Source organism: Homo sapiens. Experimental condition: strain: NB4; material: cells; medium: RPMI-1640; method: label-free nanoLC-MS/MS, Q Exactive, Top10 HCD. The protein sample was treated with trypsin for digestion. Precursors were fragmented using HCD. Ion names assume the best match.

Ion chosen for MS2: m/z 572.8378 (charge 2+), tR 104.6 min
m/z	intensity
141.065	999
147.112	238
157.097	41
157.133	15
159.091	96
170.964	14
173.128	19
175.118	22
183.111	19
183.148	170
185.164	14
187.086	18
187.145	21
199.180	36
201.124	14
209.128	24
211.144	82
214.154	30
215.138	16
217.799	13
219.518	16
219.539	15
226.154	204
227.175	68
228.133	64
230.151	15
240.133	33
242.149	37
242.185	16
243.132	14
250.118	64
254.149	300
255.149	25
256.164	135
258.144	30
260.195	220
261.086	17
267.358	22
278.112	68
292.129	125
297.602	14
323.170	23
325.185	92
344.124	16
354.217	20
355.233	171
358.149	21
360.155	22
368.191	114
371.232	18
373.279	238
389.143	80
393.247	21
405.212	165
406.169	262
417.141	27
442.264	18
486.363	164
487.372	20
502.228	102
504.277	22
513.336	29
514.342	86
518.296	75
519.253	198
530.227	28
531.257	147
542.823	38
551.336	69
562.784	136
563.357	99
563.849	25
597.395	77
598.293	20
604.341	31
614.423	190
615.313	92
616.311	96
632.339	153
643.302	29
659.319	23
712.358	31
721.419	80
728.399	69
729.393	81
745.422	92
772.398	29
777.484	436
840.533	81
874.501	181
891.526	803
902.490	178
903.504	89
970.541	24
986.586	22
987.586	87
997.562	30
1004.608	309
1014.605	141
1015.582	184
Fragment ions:
141.065	b1
891.526	y7
777.484	y6
1004.608	y8
254.149	b2
406.169	int. NYQ
147.112	y1
373.279	y3
260.195	y2
226.154	a2
519.253	int. LNYQ
614.423	y5
874.501	y7-NH3
355.233	int. QIL
405.212	int. YQI
486.363	y4
531.257	b4
292.129	int. YQ
368.191	b3
987.586	y8-NH3
597.395	y5-NH3
518.296	int. YQIL
227.175	int. IL
278.112	int. NY
250.118	int. NY-CO
228.133	int. LN
242.149	int. QI
199.180	int. IL-CO
214.154	int. QI-CO
772.398	b6
659.319	b5
242.185	y2-H2O
Peptide call: (+43.01)-PLNYQILLK [high]
Elemental formula: C54H89N13O14; Calculated mass: 1143.6652 Da; Error: -3.6 ppm; Cleavages seen: 8 of 8; Protein: HEAT repeat-containing protein 1 (HEATR1, Q9H583); Residues: 2064-2072; Species: Homo sapiens; Neutral mass: 1143.661 Da